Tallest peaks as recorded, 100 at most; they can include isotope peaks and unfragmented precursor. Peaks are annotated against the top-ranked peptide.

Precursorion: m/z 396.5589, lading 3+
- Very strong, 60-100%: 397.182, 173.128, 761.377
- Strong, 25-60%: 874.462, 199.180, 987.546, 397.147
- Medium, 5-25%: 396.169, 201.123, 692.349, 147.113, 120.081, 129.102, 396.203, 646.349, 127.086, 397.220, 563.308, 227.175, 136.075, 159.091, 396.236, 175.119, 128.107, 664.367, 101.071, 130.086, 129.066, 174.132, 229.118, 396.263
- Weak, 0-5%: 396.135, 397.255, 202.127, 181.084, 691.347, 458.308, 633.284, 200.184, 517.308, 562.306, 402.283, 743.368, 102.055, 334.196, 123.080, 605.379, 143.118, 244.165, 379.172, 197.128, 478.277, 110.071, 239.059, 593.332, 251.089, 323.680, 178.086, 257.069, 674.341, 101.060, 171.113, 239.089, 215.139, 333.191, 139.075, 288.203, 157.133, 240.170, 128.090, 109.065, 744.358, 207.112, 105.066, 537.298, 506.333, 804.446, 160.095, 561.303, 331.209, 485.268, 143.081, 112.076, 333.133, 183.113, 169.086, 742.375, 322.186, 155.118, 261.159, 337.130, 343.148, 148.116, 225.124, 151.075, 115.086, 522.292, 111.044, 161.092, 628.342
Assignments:
102.055	imm. E
129.102	y1-H2O+
130.086	y1-NH3+
147.113	y1+
148.116	y1+ M+1
173.128	a2+
174.132	a2+ M+1
183.113	b2-H2O+
199.180	internal IL-CO
200.184	internal IL-CO M+1
201.123	b2+
202.127	b2+ M+1
227.175	internal IL
229.118	internal LD
323.680	y5++
402.283	y3+
485.268	y8-H2O++
517.308	y4+
628.342	y5-H2O+
646.349	y5+
743.368	y6-H2O+
744.358	y6-NH3+
761.377	y6+
874.462	y7+
987.546	y8+
Assignment: SILLDEDRVK 0.99
Modifications: none | Elemental formula: C51H90N14O18 | Theoretical neutral mass: 1186.6558 Da | Backbone bonds with an ion: 7 of 9 | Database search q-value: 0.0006 | Order taken from the database: S1-I2, R8-V9

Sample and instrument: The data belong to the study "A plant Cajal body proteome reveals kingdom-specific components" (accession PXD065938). Species of origin: Nicotiana benthamiana. Enzyme used for proteolysis: trypsin. Fragment peaks have been charge-reduced to 1+ wherever their charge could be determined.